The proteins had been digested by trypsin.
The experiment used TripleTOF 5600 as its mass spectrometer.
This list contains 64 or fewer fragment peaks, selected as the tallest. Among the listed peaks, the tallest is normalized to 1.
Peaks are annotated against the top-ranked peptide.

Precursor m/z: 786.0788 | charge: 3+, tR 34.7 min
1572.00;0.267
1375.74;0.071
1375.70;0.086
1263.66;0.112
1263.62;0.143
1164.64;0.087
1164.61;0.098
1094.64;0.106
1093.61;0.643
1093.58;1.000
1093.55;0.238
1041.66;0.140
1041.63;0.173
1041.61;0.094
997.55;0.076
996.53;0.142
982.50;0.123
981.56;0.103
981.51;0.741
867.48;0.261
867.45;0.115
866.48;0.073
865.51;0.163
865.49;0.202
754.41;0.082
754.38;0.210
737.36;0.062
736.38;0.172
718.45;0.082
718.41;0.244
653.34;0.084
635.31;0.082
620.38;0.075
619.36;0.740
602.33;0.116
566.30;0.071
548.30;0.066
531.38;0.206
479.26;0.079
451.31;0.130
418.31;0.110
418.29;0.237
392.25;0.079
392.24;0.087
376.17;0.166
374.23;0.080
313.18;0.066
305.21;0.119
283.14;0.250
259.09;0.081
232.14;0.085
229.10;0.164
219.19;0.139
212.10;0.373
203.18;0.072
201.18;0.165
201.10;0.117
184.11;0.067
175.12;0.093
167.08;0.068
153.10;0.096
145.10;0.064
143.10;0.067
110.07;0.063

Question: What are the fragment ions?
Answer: y1 +R (175.12) | y5 (619.36) | y6 +V (718.41) | y7 +F (865.49) | y8 +M (996.53) | y9 +P (1093.58) | y10 +A (1164.61) | y12 +PN (1375.70) | b1 +[+304.2054]-S (392.25) | b3 +SS (566.30) | b4 +S (653.34) | b5 +T (754.38) | b6 +L (867.48) | b7 +N (981.51) | b10 +PNA (1263.66) | y5-NH3 (602.33) | b3-H2O (548.30) | b5-H2O (736.38) | internal-NP-CO (184.11) | internal-PM-CO (201.10) | internal-NP (212.10) | internal-PM (229.10) | internal-PNA (283.14) | internal-PMF (376.17) | intact tag (305.21)

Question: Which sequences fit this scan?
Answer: [+304.2054]-SSSSTLNPNAPMFVPLAYR
Estimated confidence: very high

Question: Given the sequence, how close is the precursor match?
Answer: Error -2.3 ppm vs. calculated m/z 786.0806.

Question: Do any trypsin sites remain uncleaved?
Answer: None present.

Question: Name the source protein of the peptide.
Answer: Uncharacterized protein (Ahy_A07g031789, A0A445C4Y2), residues 9 to 27; it is shared, with other genes numbering 1.